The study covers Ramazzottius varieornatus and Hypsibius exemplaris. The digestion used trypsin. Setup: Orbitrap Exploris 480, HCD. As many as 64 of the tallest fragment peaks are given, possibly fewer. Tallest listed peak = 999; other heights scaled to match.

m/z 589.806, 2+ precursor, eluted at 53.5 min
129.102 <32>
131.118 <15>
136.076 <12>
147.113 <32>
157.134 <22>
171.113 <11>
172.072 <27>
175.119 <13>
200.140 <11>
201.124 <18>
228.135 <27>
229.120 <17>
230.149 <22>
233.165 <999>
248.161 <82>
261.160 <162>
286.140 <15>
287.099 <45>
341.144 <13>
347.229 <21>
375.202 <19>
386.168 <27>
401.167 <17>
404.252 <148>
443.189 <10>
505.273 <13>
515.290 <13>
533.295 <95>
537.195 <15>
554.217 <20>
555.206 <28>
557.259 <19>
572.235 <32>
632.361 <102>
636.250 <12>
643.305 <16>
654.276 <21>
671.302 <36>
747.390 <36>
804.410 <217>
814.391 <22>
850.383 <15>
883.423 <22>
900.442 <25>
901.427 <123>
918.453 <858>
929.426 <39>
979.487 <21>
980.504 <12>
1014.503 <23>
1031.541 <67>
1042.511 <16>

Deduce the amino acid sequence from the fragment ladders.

At charge 2+, a precursor m/z of 589.806 gives a neutral mass of 1177.597 Da.

y ladder (C-terminus first), start = water + proton (19.018):
y1 147.113: +128.095 = K
y2 248.161: +101.048 = T
y3 347.229: +99.068 = V
y4 404.252: +57.023 = G
y5 533.295: +129.043 = E
y6 632.361: +99.066 = V
y7 747.390: +115.029 = D
y8 804.410: +57.020 = G
y9 918.453: +114.043 = N
y10 1031.541: +113.088 = L/I
From the last y ion up to MH+: 147.06 = F

b fragments, read from the N-terminus, starting with one proton (1.007):
b2 261.160: +260.153 = a gap that fits F + L/I (order open)
b3 375.202: +114.042 = N

We match the spectrum to FINGDVEGVTK, calculated mass 1177.598 Da. These steps cannot tell L from I.

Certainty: high
Fragment assignments:
y_1-H2O: 129.102
y_1: 147.113
int NG: 172.072
int IN-CO: 200.140
int VT: 201.124
int IN: 228.135
int VE: 229.120
y_2-H2O: 230.149
a_2: 233.165
y_2: 248.161
b_2: 261.160
int VEG: 286.140
int NGD: 287.099
y_3: 347.229
b_3: 375.202
int NGDV: 386.168
int GDVE: 401.167
y_4: 404.252
y_5: 533.295
y_6: 632.361
y_7: 747.390
y_8: 804.410
y_9-H2O: 900.442
y_9-NH3: 901.427
y_9: 918.453
y_10: 1031.541